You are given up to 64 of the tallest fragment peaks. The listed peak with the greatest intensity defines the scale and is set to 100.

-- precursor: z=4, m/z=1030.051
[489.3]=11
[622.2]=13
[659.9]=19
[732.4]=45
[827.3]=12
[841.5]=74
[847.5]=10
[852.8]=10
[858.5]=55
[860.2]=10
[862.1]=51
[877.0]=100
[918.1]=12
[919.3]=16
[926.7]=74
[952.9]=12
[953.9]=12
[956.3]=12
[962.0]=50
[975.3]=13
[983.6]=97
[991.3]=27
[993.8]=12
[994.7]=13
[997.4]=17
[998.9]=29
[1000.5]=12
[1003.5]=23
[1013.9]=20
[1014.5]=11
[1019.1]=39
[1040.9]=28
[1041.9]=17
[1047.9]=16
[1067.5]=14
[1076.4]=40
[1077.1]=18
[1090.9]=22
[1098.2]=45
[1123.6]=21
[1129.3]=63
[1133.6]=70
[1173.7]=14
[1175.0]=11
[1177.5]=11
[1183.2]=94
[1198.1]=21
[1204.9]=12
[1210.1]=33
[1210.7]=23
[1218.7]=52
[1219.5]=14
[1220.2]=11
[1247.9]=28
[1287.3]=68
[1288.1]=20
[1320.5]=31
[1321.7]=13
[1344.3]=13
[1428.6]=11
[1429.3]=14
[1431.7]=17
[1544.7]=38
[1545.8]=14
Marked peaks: 489.3 = y2, 732.4 = y5, 847.5 = y6, 1123.6 = y8, 862.1 = y11(2+), 983.6 = y13(2+), 1098.2 = y15(2+), 1133.6 = y16(2+), 1183.2 = y17(2+), 1218.7 = y18(2+), 1287.3 = y19(2+), 858.5 = y19(3+), 1429.3 = y22(2+), 1431.7 = b12, 1544.7 = b13, 841.5 = b14(2+), 877.0 = b15(2+), 926.7 = b16(2+), 962.0 = b17(2+), 1019.1 = b18(2+), 1076.4 = b19(2+), 1198.1 = b21(2+), 1129.3 = b27(3+), 1177.5 = b29(3+), 1545.8 = b13+i
Hits: {"[TMT6plex]-QTIGNSC[Carbamidomethyl]GTIGLIHAVANN[Deamidated]QDK[TMT6plex]LEFEDGSVLK[TMT6plex]": "90%", "[TMT6plex]-QTIGNSC[Carbamidomethyl]GTIGLIHAVAN[Deamidated]NQDK[TMT6plex]LEFEDGSVLK[TMT6plex]": "10%"}
Positional isomers that this scan does not fully resolve.
Mods: a TMT 6/10/11-plex tag on the N-terminus, carbamidomethylation on C7, deamidation on N19, a TMT 6/10/11-plex tag on K22 and a TMT 6/10/11-plex tag on K32; Intensity explained: 64%; Cleavages seen: 15 of 31; Protein: Ubiquitin carboxyl-terminal hydrolase isozyme L1 (Uchl1, Q9R0P9); Protein's organism: Mus musculus; Order taken from the database: Q1-I10, G11-L12, Q20-D21, K22-E24, F25-E26, G28-S29, L31-K32

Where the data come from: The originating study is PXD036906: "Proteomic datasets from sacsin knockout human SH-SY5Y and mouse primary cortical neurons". Material from Mus musculus was analysed. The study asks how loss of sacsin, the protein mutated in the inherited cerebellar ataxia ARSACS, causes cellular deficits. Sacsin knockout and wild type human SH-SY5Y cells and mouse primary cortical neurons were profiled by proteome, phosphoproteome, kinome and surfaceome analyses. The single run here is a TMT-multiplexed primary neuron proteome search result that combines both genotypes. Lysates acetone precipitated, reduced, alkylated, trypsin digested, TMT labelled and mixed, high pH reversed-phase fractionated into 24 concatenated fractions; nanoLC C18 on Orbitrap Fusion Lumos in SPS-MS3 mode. Digest: trypsin. The method of fragmentation was CID. The fragment scans are low resolution (about ±0.5 m/z).